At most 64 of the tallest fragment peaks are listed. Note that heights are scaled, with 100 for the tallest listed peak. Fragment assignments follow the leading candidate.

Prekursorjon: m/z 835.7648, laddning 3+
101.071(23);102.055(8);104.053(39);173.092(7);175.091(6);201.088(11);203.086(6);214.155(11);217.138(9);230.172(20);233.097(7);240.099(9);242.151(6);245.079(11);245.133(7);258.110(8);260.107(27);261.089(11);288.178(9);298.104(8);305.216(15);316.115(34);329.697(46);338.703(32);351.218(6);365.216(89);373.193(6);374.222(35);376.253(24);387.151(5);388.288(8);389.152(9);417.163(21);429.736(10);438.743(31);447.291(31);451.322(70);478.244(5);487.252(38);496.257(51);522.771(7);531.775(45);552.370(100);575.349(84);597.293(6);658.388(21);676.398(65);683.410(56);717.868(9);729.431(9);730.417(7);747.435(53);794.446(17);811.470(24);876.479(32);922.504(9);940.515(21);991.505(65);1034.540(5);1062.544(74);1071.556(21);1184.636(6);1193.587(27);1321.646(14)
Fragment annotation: 451.322 is y(1) +K(tmtpro); 552.370 is y(2) +T; 683.410 is y(3) +M; 811.470 is y(4) +Q; 940.515 is y(5) +E; 1071.556 is y(6) +M; 1184.636 is y(7) +I; 376.253 is b(1) +(tmtpro)-A; 447.291 is b(2) +A; 575.349 is b(3) +Q; 676.398 is b(4) +T; 747.435 is b(5) +A; 876.479 is b(6) +E; 991.505 is b(7) +D; 1062.544 is b(8) +A; 1193.587 is b(9) +M; 1321.646 is b(10) +Q; 794.446 is y(4)-17; 922.504 is y(5)-18; 658.388 is b(4)-18; 729.431 is b(5)-18; 173.092 is internal-TA; 175.091 is internal-AM-28; 201.088 is internal-AE; 203.086 is internal-AM; 214.155 is internal-QI-28; 217.138 is internal-IM-28; 233.097 is internal-MT; 240.099 is internal-EQ-18; 242.151 is internal-QI; 245.079 is internal-ED; 245.133 is internal-IM; 258.110 is internal-EQ; 260.107 is internal-MQ; 261.089 is internal-ME; 298.104 is internal-AED-18; 316.115 is internal-AED; 373.193 is internal-MQI; 387.151 is internal-AEDA; 389.152 is internal-MEQ; 417.163 is internal-TAED; 101.071 is imm(Q); 102.055 is imm(E); 104.053 is imm(M); 305.216 is tag ion
Assignment: (tmtpro)-AAQTAEDAMQIMEQMTK(tmtpro)
Assignment confidence: near certain
Modifications: a TMTpro tag on the N-terminus and a TMTpro tag on K17; Calculated mass: 2504.2570 Da; Precursor mass error: +6.2 ppm; Intensity explained: 71%; Cleavages seen: 16 of 16; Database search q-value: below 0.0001; Source protein: CAP-Gly domain-containing linker protein 1 (Clip1, Q922J3); Protein positions: 1037-1053; Measured neutral mass: 2504.273 Da; Order not shown by the fragments: none

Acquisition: The sample was taken from Mus musculus. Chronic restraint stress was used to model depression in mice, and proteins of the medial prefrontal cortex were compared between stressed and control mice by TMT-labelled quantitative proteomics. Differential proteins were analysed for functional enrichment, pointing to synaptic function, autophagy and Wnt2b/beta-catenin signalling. Conditions of this sample: material: medial prefrontal cortex. Proteolysis was carried out with trypsin. Which instrument? Orbitrap Fusion Lumos.